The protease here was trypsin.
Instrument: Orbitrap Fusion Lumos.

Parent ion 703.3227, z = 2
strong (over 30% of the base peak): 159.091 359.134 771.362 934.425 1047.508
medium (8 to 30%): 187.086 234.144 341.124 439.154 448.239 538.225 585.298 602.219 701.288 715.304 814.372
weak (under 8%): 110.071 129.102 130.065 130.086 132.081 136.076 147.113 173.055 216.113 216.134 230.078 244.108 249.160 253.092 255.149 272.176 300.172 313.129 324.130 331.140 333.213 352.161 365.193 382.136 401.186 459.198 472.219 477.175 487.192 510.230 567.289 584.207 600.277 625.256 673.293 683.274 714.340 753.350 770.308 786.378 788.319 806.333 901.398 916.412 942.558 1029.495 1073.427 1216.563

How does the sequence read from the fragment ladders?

The precursor at m/z 703.3227, charge 2+, has a neutral mass of 1404.631 Da.

We read the y series from the C-terminus, starting from water plus a proton (19.018):
y1 147.113: +128.095 = K
y2 234.144: +87.031 = S
y3 333.213: +99.069 = V
y4 448.239: +115.026 = D
y5 585.298: +137.059 = H
y6 714.340: +129.042 = E
y7 771.362: +57.022 = G
y8 934.425: +163.063 = Y
y9 1047.508: +113.083 = L/I
End of the y ladder to MH+: 358.13 = a gap (residues unknown)

With a proton (1.007) as the starting point, the b ladder from the N-terminus reads:
b2 173.055: +172.048 = possibly D + G
b3 359.134: +186.079 = W
b4 472.219: +113.085 = L/I
b? 1073.427: +601.208 = a gap (residues unknown)
Last b ion to MH+ minus water: 314.20 = a gap (residues unknown)

Partial sequence: {172.048}WLYGEHDVSK. Any L could be I.

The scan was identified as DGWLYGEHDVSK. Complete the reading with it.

Gap 172.048 -> DG (172.048)
The peptide's calculated mass is 1404.631 Da.

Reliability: secure
Assigned peaks: 147.113 (y1 +K), 234.144 (y2 +S), 333.213 (y3 +V), 448.239 (y4 +D), 585.298 (y5 +H), 714.340 (y6 +E), 771.362 (y7 +G), 934.425 (y8 +Y), 1047.508 (y9 +L), 173.055 (b2 +DG), 359.134 (b3 +W), 472.219 (b4 +L), 1073.427 (b9), 129.102 (y1-H2O), 130.086 (y1-NH3), 216.134 (y2-H2O), 567.289 (y5-H2O), 753.350 (y7-H2O), 916.412 (y8-H2O), 459.198 (y8-NH3++), 1029.495 (y9-H2O), 1216.563 (y10-NH3), 341.124 (b3-H2O), 331.140 (a3), 216.113 (internal-GW-CO), 244.108 (internal-GW), 253.092 (internal-HD), 272.176 (internal-WL-CO), 300.172 (internal-WL), 324.130 (internal-GEH), 352.161 (internal-HDV), 382.136 (internal-EHD), 439.154 (internal-GEHD), 487.192 (internal-YGEH), 110.071 (H immonium), 136.076 (Y immonium), 159.091 (W immonium)